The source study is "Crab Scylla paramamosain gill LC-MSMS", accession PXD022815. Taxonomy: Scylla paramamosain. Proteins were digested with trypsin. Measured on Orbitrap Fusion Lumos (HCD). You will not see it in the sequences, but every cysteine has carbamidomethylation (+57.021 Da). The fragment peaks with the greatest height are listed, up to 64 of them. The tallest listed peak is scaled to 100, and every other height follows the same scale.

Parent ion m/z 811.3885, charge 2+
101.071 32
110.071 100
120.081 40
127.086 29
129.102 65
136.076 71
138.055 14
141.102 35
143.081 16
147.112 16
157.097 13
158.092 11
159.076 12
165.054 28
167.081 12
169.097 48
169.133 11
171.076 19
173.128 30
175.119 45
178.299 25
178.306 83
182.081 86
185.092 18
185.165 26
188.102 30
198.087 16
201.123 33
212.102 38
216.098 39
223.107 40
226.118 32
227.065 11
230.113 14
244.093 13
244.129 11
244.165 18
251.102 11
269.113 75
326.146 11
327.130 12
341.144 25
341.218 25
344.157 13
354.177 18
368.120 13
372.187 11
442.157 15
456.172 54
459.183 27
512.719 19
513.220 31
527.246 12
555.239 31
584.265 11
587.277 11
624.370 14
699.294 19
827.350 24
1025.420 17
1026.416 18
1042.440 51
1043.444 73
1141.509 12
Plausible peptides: {"NTQDKPNEDVVISY": 0.99}
Chemical formula: C69H108N18O27
Calculated mass: 1620.7631 Da
Intensity explained: 37%
Bonds covered: 8 of 13
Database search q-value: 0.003
Protein: Peptidyl-prolyl cis-trans isomerase (O3P69_020295, A0AAW0SKH6)
Taxon: Scylla paramamosain
Observed mass: 1620.762 Da
Cleavage: one end was not made by the enzyme
Ions assigned: 182.08 = y1; 269.11 = y2; 216.10 = b2; 344.16 = b3; 459.18 = b4; 587.28 = b5; 1042.44 = b9; 1141.51 = b10; 251.10 = y2-H2O; 198.09 = b2-H2O; 326.15 = b3-H2O; 327.13 = b3-NH3; 442.16 = b4-NH3; 1025.42 = b9-NH3; 512.72 = b9-H2O++; 188.10 = a2; 341.14 = internal PNE; 372.19 = internal QDK; 456.17 = internal PNED; 555.24 = internal PNEDV; 101.07 = imm. Q; 136.08 = imm. Y; 1026.42 = b9-NH3 iso1